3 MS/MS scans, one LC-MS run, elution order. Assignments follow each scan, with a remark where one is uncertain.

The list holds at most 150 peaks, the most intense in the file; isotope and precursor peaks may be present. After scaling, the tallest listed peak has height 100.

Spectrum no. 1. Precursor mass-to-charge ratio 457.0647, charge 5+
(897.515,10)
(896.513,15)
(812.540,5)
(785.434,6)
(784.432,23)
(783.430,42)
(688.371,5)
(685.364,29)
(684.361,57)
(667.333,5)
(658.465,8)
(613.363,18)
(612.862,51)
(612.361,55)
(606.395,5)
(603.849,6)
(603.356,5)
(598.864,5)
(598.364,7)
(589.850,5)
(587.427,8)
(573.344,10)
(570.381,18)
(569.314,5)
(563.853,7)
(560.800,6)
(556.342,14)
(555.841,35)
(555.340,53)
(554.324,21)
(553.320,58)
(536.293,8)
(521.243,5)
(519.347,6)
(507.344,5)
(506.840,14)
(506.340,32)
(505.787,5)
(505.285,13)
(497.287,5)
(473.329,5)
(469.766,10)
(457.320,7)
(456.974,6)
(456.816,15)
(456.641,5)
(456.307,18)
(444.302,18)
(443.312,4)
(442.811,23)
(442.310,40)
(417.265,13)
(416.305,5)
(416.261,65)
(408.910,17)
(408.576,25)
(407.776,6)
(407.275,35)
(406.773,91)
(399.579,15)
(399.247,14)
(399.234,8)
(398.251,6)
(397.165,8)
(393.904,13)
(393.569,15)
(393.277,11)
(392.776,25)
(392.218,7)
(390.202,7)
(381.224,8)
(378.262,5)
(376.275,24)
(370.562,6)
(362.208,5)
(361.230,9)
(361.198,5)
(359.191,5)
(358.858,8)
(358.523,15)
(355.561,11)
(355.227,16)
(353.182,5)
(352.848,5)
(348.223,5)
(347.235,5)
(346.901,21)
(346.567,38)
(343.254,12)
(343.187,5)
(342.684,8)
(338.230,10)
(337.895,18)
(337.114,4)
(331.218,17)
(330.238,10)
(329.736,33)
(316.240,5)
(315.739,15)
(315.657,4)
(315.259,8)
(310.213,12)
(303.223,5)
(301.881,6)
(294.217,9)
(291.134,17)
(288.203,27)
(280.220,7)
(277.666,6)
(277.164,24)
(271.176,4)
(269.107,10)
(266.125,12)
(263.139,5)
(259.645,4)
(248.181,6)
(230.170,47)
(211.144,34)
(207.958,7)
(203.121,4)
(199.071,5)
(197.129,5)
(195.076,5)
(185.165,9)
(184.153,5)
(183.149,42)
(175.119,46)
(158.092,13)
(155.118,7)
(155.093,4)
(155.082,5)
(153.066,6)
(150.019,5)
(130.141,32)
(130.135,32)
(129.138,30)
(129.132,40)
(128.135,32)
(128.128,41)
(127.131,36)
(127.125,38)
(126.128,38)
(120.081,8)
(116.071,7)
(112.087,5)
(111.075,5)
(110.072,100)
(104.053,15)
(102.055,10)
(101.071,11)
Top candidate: [TMT6plex]-K[TMT6plex]APGVM[Oxidation]DNPLVMHQLR as its M+1 isotope (confidence 0.50); [TMT6plex]-K[TMT6plex]APGVMDNP[Oxidation]LVMHQLR as its M+1 isotope (confidence 0.35)
Fragment ions, assuming the first: 175.119 is y1; 288.203 is y2; 416.261 is y3; 553.320 is y4; 277.164 is y4++; 684.361 is y5; 342.684 is y5++; 783.430 is y6; 392.218 is y6++; 896.513 is y7; 497.287 is y8++; 587.427 is b1; 294.217 is b1++; 658.465 is b2; 329.736 is b2++; 378.262 is b3++; 812.540 is b4; 406.773 is b4++; 158.092 is y1-NH3; 271.176 is y2-NH3; 398.251 is y3-H2O; 399.234 is y3-NH3; 536.293 is y4-NH3; 667.333 is y5-NH3; 155.082 is int PG; 183.149 is int PL-CO; 211.144 is int PL; 266.125 is int HQ; 269.107 is int MH; 310.213 is int PLV; 397.165 is int MHQ; 101.071 is immonium Q; 104.053 is immonium M; 110.072 is immonium H; 112.087 is immonium R-NH3; 230.170 is cleaved tag; 126.128 is reporter; 127.125 is reporter; 127.131 is reporter; 128.128 is reporter; 128.135 is reporter; 129.132 is reporter; 129.138 is reporter; 130.135 is reporter; 130.141 is reporter; 111.075 is immonium H iso1; 184.153 is int PL-CO iso1; 277.666 is y4++ iso1; 330.238 is b2++ iso1; 343.187 is y5++ iso1; 407.275 is b4++ iso1; 407.776 is b4++ iso2; 417.265 is y3 iso1; 554.324 is y4 iso1; 685.364 is y5 iso1; 784.432 is y6 iso1; 785.434 is y6 iso2; 897.515 is y7 iso1

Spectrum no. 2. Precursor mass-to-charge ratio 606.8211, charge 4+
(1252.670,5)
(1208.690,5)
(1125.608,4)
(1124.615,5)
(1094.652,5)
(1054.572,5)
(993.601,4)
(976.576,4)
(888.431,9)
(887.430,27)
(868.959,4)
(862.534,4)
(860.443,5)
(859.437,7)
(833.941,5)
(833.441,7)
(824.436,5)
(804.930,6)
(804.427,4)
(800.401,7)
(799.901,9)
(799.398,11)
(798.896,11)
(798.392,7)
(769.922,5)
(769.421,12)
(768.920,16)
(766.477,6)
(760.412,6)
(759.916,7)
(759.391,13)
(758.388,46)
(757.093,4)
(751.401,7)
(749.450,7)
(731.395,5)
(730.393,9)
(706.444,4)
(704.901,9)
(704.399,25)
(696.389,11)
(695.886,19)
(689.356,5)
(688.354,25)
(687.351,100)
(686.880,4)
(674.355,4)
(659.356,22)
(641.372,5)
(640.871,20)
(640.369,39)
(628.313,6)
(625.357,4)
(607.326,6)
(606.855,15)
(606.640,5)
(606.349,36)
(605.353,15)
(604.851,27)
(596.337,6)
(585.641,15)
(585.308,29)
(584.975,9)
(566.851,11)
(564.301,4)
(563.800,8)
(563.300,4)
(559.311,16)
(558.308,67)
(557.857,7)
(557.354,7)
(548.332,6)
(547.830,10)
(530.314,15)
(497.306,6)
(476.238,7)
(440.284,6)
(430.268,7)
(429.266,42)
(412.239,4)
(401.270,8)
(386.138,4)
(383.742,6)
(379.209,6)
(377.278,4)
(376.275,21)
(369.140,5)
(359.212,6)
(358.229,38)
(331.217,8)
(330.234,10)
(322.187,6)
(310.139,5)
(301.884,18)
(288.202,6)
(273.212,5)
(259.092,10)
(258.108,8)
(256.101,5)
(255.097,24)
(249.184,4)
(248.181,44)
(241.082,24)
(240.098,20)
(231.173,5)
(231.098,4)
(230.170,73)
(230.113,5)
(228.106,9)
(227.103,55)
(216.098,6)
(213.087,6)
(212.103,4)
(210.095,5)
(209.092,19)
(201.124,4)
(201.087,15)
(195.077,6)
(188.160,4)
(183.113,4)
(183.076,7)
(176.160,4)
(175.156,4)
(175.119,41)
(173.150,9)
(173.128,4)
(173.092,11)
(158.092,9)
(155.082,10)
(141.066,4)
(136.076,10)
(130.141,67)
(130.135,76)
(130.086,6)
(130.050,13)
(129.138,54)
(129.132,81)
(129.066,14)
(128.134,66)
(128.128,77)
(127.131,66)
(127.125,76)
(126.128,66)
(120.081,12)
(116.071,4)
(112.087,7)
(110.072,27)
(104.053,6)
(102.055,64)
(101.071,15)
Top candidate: [TMT6plex]-QAEEAEEQANTNLSK[TMT6plex]FR as its M+1 isotope (confidence 0.99)
Modified residues: a TMT 6/10/11-plex tag on the N-terminus and a TMT 6/10/11-plex tag on K15
Fragment ions: 175.119 is y1; 322.187 is y2; 766.477 is y4; 383.742 is y4++; 440.284 is y5++; 993.601 is y6; 497.306 is y6++; 1094.652 is y7; 547.830 is y7++; 1208.690 is y8; 604.851 is y8++; 640.369 is y9++; 704.399 is y10++; 768.920 is y11++; 833.441 is y12++; 868.959 is y13++; 358.229 is b1; 429.266 is b2; 558.308 is b3; 687.351 is b4; 758.388 is b5; 887.430 is b6; 158.092 is y1-NH3; 749.450 is y4-NH3; 862.534 is y5-NH3; 976.576 is y6-NH3; 596.337 is y8-NH3++; 695.886 is y10-NH3++; 759.916 is y11-H2O++; 824.436 is y12-H2O++; 412.239 is b2-NH3; 330.234 is a1; 401.270 is a2; 530.314 is a3; 659.356 is a4; 730.393 is a5; 859.437 is a6; 173.092 is int AE-CO; 173.128 is int LS-CO; 183.076 is int AE-H2O; 183.113 is int LS-H2O; 201.087 is int AE; 201.124 is int LS; 216.098 is int NT; 230.113 is int EQ-CO; 231.098 is int EE-CO; 240.098 is int EQ-H2O; 241.082 is int EE-H2O; 258.108 is int EQ; 259.092 is int EE; 101.071 is immonium Q; 102.055 is immonium E; 112.087 is immonium R-NH3; 120.081 is immonium F; 230.170 is cleaved tag; 126.128 is reporter; 127.125 is reporter; 127.131 is reporter; 128.128 is reporter; 128.134 is reporter; 129.132 is reporter; 129.138 is reporter; 130.135 is reporter; 130.141 is reporter; 231.173 is cleaved tag iso1; 430.268 is b2 iso1; 548.332 is y7++ iso1; 559.311 is b3 iso1; 605.353 is y8++ iso1; 640.871 is y9++ iso1; 641.372 is y9++ iso2; 688.354 is b4 iso1; 689.356 is b4 iso2; 696.389 is y10-NH3++ iso1; 704.901 is y10++ iso1; 731.395 is a5 iso1; 759.391 is b5 iso1; 760.412 is y11-H2O++ iso1; 769.421 is y11++ iso1; 769.922 is y11++ iso2; 833.941 is y12++ iso1; 860.443 is a6 iso1; 888.431 is b6 iso1

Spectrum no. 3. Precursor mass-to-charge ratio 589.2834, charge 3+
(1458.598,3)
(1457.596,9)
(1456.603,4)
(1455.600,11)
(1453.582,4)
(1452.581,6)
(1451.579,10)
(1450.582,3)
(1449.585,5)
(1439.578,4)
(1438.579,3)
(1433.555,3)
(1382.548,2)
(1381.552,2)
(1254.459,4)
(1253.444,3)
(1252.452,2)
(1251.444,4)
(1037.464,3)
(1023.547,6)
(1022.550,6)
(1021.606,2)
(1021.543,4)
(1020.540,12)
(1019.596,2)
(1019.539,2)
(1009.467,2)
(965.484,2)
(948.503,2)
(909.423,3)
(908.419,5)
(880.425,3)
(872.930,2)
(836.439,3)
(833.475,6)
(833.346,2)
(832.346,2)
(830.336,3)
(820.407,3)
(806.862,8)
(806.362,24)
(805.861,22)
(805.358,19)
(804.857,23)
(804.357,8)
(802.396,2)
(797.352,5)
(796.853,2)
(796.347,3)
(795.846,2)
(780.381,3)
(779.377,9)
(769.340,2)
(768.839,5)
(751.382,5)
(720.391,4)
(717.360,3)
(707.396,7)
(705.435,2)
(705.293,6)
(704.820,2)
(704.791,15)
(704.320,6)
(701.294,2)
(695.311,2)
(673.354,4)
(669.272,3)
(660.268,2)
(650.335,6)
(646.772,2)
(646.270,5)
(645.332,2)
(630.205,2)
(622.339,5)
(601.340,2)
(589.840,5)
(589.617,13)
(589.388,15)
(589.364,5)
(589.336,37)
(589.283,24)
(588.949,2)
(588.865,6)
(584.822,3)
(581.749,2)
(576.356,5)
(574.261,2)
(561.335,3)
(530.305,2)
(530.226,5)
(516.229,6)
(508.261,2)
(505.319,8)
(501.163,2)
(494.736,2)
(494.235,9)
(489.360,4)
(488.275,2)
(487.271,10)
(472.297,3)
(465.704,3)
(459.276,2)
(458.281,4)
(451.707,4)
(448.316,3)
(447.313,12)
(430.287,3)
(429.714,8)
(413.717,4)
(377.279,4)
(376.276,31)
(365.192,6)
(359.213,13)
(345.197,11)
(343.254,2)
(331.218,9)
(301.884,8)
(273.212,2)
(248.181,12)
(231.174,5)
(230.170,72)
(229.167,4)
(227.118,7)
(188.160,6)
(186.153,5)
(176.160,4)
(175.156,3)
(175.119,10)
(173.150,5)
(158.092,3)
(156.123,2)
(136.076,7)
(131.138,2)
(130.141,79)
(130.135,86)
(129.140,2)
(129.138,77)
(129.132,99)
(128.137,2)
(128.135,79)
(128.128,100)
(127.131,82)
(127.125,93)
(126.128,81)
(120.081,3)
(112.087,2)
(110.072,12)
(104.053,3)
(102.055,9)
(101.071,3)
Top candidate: [TMT6plex]-EQYEEEMEAK[TMT6plex] with a sodium ion in place of a proton (+21.982 Da) (unlocalised) (confidence 0.90)
Fragment ions: 376.276 is y1; 447.313 is y2; 576.356 is y3; 707.396 is y4; 429.714 is y5++; 494.235 is y6++; 704.320 is y9++; 359.213 is b1; 487.271 is b2; 650.335 is b3; 779.377 is b4; 908.419 is b5; 430.287 is y2-NH3; 345.197 is y4-H2O++; 695.311 is y9-H2O++; 331.218 is a1; 459.276 is a2; 622.339 is a3; 751.382 is a4; 880.425 is a5; 589.283 is precursor+++; 101.071 is immonium Q; 102.055 is immonium E; 104.053 is immonium M; 136.076 is immonium Y; 230.170 is cleaved tag; 126.128 is reporter; 127.125 is reporter; 127.131 is reporter; 128.128 is reporter; 128.135 is reporter; 128.137 is reporter; 129.132 is reporter; 129.138 is reporter; 129.140 is reporter; 130.135 is reporter; 130.141 is reporter; 131.138 is reporter; 231.174 is cleaved tag iso1; 377.279 is y1 iso1; 448.316 is y2 iso1; 488.275 is b2 iso1; 494.736 is y6++ iso1; 704.820 is y9++ iso1; 780.381 is b4 iso1; 909.423 is b5 iso1

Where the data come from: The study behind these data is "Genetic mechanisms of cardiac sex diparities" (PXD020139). Material from Mus musculus was analysed. The study examines sex differences in mouse heart proteomes across the genetically diverse Collaborative Cross founder strains, in four core genotypes mice separating hormonal from chromosomal effects, and in embryonic day 9.5 hearts. Adult hearts were quantified with TMT 10-plex sets mixing sexes and strains or genotypes; embryonic hearts were analysed label-free. Hearts lysed with or without subcellular fractionation, reduced (TCEP), alkylated (CAM), methanol/chloroform precipitated, trypsin digested, TMT 10-plex labelled (adult) or label-free (e9.5), StageTip or high-pH reversed-phase fractionated into 10 fractions, LC-MS/MS on Q Exactive HF. Proteins were cut into peptides with trypsin. Note that the data were acquired on Q Exactive HF with HCD fragmentation.